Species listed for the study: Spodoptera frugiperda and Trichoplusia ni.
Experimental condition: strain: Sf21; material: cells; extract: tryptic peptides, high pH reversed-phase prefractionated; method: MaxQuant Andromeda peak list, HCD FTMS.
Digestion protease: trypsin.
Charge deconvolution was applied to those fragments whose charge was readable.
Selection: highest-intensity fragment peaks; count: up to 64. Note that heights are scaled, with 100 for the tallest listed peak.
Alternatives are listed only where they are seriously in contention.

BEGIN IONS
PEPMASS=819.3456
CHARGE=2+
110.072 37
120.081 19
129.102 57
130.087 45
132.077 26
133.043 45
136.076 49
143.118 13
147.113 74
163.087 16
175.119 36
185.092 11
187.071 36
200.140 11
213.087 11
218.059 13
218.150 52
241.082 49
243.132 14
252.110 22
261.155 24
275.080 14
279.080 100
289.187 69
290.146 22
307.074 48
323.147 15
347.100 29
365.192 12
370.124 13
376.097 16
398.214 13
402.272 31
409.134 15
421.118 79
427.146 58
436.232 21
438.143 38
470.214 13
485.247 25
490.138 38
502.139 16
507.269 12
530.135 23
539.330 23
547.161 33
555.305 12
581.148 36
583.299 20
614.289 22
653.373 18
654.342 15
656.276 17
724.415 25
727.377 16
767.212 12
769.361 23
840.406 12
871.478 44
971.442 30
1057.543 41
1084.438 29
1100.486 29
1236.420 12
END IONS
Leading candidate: C[+39.9949]YNC[+57.0215]GEFANHIAAK
Conf.: medium, 75%
Other candidates: none close
Measured neutral mass: 1636.677 Da
Identified fragments:
110.072: immonium H
120.081: immonium F
129.102: y1-H2O
130.087: y1-NH3
133.043: immonium C(cam)
136.076: immonium Y
147.113: y1
187.071: internal-GE
200.140: y2-H2O
218.059: internal-C[+57.0215]G
218.150: y2
252.110: internal-NH
275.080: internal-NC[+57.0215]
279.080: a2
289.187: y3
307.074: b2
323.147: internal-ANH
347.100: internal-C[+57.0215]GE
365.192: internal-NHI
402.272: y4
421.118: b3
436.232: internal-ANHI
438.143: internal-YNC[+57.0215]
470.214: internal-FANH
539.330: y5
581.148: b4
653.373: y6
724.415: y7
767.212: b6
871.478: y8
1057.543: y10
1236.420: b10